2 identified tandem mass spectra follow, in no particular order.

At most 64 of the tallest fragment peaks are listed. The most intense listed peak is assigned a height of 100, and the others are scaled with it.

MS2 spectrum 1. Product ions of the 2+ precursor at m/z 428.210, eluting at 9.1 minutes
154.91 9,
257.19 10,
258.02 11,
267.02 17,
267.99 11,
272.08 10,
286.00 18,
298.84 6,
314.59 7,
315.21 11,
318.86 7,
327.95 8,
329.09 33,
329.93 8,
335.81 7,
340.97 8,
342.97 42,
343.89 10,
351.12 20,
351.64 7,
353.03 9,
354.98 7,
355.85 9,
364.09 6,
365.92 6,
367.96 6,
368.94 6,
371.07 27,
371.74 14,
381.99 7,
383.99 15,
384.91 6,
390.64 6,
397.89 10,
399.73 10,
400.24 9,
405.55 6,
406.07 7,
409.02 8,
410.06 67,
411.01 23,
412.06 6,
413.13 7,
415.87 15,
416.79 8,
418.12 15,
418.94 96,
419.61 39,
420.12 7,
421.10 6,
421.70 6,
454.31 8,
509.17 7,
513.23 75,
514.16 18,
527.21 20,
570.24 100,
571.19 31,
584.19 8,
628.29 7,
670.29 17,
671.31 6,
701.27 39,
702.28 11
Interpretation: MNPPSGPR, probability 0.85
Calculated monoisotopic mass: 854.4069 Da
Fragment ions:
ion	m/z
y5++	257.19
y2+	272.08
a3+	315.21
y3+	329.09
b3+	342.97
parent-H2O++	418.94
b5-H2O+	509.17
y5+	513.23
y5+ M+1	514.16
b5+	527.21
b6+	584.19

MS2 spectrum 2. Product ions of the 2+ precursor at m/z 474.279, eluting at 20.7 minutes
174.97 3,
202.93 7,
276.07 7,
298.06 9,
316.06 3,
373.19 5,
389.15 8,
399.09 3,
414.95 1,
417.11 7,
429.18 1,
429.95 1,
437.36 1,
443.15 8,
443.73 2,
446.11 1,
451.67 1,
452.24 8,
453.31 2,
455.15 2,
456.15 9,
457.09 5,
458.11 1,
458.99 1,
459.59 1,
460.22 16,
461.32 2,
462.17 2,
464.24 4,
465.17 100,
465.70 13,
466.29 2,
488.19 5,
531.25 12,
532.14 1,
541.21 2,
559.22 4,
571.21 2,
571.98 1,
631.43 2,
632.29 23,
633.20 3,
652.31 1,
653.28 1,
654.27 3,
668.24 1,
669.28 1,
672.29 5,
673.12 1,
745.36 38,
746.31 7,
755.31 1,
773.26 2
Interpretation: CVRTVITR, probability 0.85
Calculated monoisotopic mass: 946.5382 Da
Fragment ions:
ion	m/z
b2+	202.93
y2+	276.07
y6++	373.19
y3+	389.15
b4-NH3+	443.15
b4+	460.22
b4+ M+1	461.32
parent-H2O++	465.17
y4+	488.19
a5+	531.25
b5+	559.22
b6-H2O+	654.27
b6+	672.29
b6+ M+1	673.12
y6+	745.36
y6+ M+1	746.31

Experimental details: Species sampled: Homo sapiens. Sample conditions: material: blood serum; extract: polymeric IgA1 fraction. For digestion, trypsin was used. The mass spectrometer used for acquisition was LTQ Orbitrap Velos. The fragment scans are low resolution (about ±0.5 m/z).